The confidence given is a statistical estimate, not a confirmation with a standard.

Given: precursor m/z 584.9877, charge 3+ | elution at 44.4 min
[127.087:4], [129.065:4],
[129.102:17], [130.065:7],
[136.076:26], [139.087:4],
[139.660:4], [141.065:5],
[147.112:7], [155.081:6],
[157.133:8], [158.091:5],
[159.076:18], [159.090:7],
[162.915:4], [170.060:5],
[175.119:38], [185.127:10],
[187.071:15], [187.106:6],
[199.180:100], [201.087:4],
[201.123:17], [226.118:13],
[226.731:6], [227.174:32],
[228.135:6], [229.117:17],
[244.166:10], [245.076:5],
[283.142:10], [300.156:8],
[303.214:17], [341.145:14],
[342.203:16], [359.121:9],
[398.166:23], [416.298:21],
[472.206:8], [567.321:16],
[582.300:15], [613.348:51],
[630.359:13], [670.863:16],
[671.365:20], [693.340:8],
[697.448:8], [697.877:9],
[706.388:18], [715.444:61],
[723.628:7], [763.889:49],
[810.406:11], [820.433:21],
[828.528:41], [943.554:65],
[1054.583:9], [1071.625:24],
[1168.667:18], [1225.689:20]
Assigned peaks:
y1+ 175.119
y2+ 303.214
y3+ 416.298
y6+ 715.444
y7+ 828.528
y8+ 943.554
y9+ 1071.625
y10+ 1168.667
y11+ 1225.689
y11++ 613.348
y12++ 670.863
y13++ 706.388
y14++ 763.889
y15++ 820.433
b2+ 227.174
b3+ 342.203
b8+ 810.406
y1-NH3+ 158.091
y9-NH3+ 1054.583
y13-NH3++ 697.877
a2+ 199.180
GP-CO internal 127.087
GP internal 155.081
DA-CO internal 159.076
DA internal 187.071
LD-CO internal 201.123
PQ internal 226.118
LD internal 229.117
GPQ internal 283.142
LDA internal 300.156
PQD internal 341.145
DADG internal 359.121
DGPQ internal 398.166
y12++ isotope 671.365
Proposed peptides:
#1 ILDADGPQDIEGLLKR, 99%
Modifications: none; Intensity explained: 79%; Species: Pseudoramibacter alactolyticus

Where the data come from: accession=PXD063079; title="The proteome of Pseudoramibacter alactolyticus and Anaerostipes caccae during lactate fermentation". Species listed for the study: Anaerostipes caccae and Pseudoramibacter alactolyticus. Sample conditions: material: cells; time: mid-exponential phase. Cleavage enzyme: trypsin. These are HCD spectra acquired on Q Exactive.